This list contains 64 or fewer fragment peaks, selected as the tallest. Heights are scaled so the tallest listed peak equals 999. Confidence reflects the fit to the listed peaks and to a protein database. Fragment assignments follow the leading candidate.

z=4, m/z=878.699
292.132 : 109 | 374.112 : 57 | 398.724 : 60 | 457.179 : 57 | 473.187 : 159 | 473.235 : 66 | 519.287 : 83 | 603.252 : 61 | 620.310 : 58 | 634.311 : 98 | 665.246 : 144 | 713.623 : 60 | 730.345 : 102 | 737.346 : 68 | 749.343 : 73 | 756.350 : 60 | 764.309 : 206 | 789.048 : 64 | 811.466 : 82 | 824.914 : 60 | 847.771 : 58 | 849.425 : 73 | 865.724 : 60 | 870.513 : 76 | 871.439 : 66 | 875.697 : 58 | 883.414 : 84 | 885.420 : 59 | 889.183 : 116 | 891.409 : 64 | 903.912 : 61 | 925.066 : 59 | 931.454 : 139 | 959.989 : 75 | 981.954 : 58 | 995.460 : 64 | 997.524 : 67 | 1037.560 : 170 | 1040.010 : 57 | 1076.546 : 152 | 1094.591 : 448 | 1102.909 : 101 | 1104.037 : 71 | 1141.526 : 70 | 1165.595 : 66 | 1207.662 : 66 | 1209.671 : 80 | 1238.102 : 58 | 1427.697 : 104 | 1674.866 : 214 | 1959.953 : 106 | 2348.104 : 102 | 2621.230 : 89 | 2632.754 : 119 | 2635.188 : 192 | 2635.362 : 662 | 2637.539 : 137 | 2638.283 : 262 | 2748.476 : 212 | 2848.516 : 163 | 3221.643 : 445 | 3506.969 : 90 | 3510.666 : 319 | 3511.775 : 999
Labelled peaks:
y7	811.466
y9 +PE	1037.560
y9++	519.287
y10 +G	1094.591
y11 +L	1207.662
y24	2635.362
y25 +L	2748.476
y30++	1674.866
b2 +YQ	292.132
b5 +DEE	665.246
b6 +V	764.309
b16++	931.454
b22++	1238.102
p	3511.775
int(DEEV)	473.187
Match: YQDEEVLPPEHISPQVTNEVLGPELVHVSEK 90%
Molecular formula: C156H243N39O53
Source protein: Disks large homolog 1 (Dlg1, Q811D0)
Position in protein: 110-140
Order not fixed by the main ion series: D3-E5, P8-V16, T17-V20, P23-E24, L25-K31

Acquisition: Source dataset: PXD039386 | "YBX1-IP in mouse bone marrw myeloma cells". Origin (species): Mus musculus. Proteins interacting with YBX1 were immunoprecipitated from total lysate of mouse bone marrow myeloma cells using a YBX1 antibody and identified by mass spectrometry. Sample details: material: bone marrow myeloma cells; treatment: immunoprecipitation with anti-YBX1 antibody; extract: YBX1 immunoprecipitate, in-gel trypsin digest. Proteins were digested with trypsin. MS instrument: Q Exactive HF | fragmentation: CID.